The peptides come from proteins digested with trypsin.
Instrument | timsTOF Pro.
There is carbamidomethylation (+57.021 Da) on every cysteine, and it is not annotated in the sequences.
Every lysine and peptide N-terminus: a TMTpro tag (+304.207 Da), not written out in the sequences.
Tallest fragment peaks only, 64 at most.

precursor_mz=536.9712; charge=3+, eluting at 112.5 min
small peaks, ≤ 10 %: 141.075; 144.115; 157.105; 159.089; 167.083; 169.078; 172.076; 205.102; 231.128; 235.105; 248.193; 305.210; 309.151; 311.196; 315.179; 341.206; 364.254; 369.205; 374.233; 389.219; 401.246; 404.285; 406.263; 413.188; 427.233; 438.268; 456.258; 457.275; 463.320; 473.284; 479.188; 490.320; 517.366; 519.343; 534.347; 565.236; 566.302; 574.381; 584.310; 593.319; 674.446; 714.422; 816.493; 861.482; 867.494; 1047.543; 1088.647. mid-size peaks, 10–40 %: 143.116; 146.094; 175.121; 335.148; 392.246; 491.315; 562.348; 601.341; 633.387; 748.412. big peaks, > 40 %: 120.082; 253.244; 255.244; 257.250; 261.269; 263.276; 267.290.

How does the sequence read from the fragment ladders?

Taking the precursor at m/z 536.9712 with its charge of 3+, we get a neutral mass of 1607.892 Da.

y ladder, read from the C-terminal end, beginning with water plus a proton (19.018):
y1 175.121: +156.103 = R
y? 473.284: +298.163 = a gap, not read here
y? 601.341: +128.057 = Q
y? 714.422: +113.081 = L/I
y? 861.482: +147.060 = F
y? 1047.543: +186.061 = a gap consistent with W, or A + D, or E + G
Delta mass, final y ion to intact peptide (MH+): 561.36 = a gap consistent with R + T, after taking off the terminal +304.21

b series, read from the N-terminus, starting from a proton (1.007):
b1 392.246: +391.239 = S with the terminal +304.21
b2 491.315: +99.069 = V
b3 562.348: +71.033 = A
b4 633.387: +71.039 = A
b5 748.412: +115.025 = D

From these steps alone: SVAADFLQ{298.163}R. L stands for leucine or isoleucine, which have the same mass.

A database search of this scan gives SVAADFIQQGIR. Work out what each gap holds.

- QGI: calculated 298.164, observed 298.163
Its calculated mass is 1607.896 Da, and the precursor gives 1607.892.

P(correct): 99%
Peak annotations:
| m/z | ion |
|---|---|
| 120.082 | immonium F |
| 562.348 | b3 |
| 748.412 | b5 |
| 601.341 | y5 |
| 491.315 | b2 |
| 175.121 | y1 |
| 392.246 | b1 |
| 633.387 | b4 |
| 473.284 | y4 |
| 584.310 | y5-17 |
| 456.258 | y4-17 |
| 714.422 | y6 |
| 463.320 | a2 |
| 389.219 | int. FIQ |
| 534.347 | a3 |
| 364.254 | a1 |
| 861.482 | y7 |
| 1047.543 | y9 |